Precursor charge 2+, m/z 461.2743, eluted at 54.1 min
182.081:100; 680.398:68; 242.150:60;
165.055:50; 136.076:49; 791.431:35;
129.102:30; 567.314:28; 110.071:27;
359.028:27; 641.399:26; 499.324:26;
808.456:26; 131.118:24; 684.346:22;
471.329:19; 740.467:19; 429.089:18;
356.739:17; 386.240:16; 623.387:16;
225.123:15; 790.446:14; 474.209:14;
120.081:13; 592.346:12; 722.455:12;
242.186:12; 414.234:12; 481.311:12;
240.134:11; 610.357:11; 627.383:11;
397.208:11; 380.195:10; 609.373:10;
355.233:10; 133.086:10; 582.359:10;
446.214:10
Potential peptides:
1. IQLKGTVY (secure)
PTMs: none
Chemical formula: C43H72N10O12
Theoretical neutral mass: 920.5331 Da
Error: +1.0 ppm
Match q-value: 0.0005
Protein match: Complement C5 (C5, P01031)
Position in protein: 839-846
Taxon: Homo sapiens
Fragment assignments:
182.081:100 = y1; 680.398:68 = y6; 242.150:60 = b2;
165.055:50 = ?; 136.076:49 = immonium Y; 791.431:35 = y7-NH3;
129.102:30 = ?; 567.314:28 = y5; 110.071:27 = ?;
359.028:27 = ?; 641.399:26 = b6; 499.324:26 = ?;
808.456:26 = y7; 131.118:24 = ?; 684.346:22 = ?;
471.329:19 = ?; 740.467:19 = b7; 429.089:18 = ?;
356.739:17 = ?; 386.240:16 = int. KGTV; 623.387:16 = b6-H2O;
225.123:15 = b2-NH3; 790.446:14 = y7-H2O; 474.209:14 = ?;
120.081:13 = ?; 592.346:12 = ?; 722.455:12 = b7-H2O;
242.186:12 = int. LK; 414.234:12 = ?; 481.311:12 = ?;
240.134:11 = ?; 610.357:11 = ?; 627.383:11 = ?;
397.208:11 = ?; 380.195:10 = ?; 609.373:10 = ?;
355.233:10 = b3; 133.086:10 = ?; 582.359:10 = ?;
446.214:10 = ?

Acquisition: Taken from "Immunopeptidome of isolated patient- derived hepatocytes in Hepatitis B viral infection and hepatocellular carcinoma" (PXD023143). Taxonomy: Homo sapiens. Note that the peptides were measured with no protease digestion. Fragmentation was carried out by HCD, with Orbitrap Fusion Lumos as the instrument.